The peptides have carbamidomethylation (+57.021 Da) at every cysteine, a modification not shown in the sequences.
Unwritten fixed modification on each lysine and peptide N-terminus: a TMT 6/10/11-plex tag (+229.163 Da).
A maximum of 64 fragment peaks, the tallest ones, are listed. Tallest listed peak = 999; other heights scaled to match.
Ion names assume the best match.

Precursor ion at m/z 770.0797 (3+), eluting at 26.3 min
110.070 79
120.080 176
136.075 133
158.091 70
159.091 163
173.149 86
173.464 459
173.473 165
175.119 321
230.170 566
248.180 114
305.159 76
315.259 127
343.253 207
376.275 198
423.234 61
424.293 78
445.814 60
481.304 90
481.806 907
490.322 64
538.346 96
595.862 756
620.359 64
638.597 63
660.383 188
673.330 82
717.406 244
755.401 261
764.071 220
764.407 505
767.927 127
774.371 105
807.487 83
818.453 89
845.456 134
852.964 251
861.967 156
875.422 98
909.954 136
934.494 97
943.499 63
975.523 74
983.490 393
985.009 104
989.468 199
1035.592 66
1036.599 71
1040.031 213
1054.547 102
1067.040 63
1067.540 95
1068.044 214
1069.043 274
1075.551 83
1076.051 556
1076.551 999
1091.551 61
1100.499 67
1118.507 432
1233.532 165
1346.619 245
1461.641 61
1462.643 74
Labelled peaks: y1 +R = 175.119; y3 +TF = 423.234; y5 +SY = 673.330; y6 +T = 774.371; y7 +T = 875.422; y8 +N = 989.468; y9 +E = 1118.507; y10 +D = 1233.532; y11 +I = 1346.619; y12 +D = 1461.641; y13(2+) +K = 909.954; y14(2+) +F = 983.490; b1 +I = 343.253; b2 +F = 490.322; b3(2+) +K = 424.293; b4(2+) +D = 481.806; b5(2+) +I = 538.346; b6(2+) +D = 595.862; b7(2+) +E = 660.383; b8(2+) +N = 717.406; b9(2+) +T = 767.927; b10(2+) +T = 818.453; b11(2+) +S = 861.967; b12(2+) +Y = 943.499; y1-17 = 158.091; y2-17 = 305.159; y9-18 = 1100.499; b11-18(2+) = 852.964; b12-18(2+) = 934.494; b13-18(2+) = 985.009; a1 = 315.259; prec-18(3+) = 764.071; prec-17(3+) = 764.407; int FKD = 620.359; imm(F) = 120.080; imm(Y) = 136.075; tag ion = 230.170; y12 M+1 = 1462.643
ID: IFKDIDENTTSYTFR, 99%
Mods: only the fixed ones | Formula: C99[13C]8H164N22[15N]2O32 | Calculated mass: 2307.2153 Da | Error: +0.9 ppm | Intensity explained: 62% | Backbone bonds with an ion: 13 of 14 | Protein: Fatty acid synthase subunit beta (CTHT_0037750, G0S867)

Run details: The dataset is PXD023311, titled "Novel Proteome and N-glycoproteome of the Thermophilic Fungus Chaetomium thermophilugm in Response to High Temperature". Sample: Thermochaetoides thermophila. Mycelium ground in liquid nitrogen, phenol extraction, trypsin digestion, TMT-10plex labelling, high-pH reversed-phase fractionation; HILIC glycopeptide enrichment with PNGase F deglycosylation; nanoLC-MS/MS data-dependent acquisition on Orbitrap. The sample: strain: CGMCC 3.17990; material: mycelium; medium: CCM medium; time: 3 days growth; temperature: 30, 50 and 55 °C mixed in one TMT set; fraction: 7. Cleaved with trypsin. MS2 spectra: HCD, acquired on Q Exactive Plus.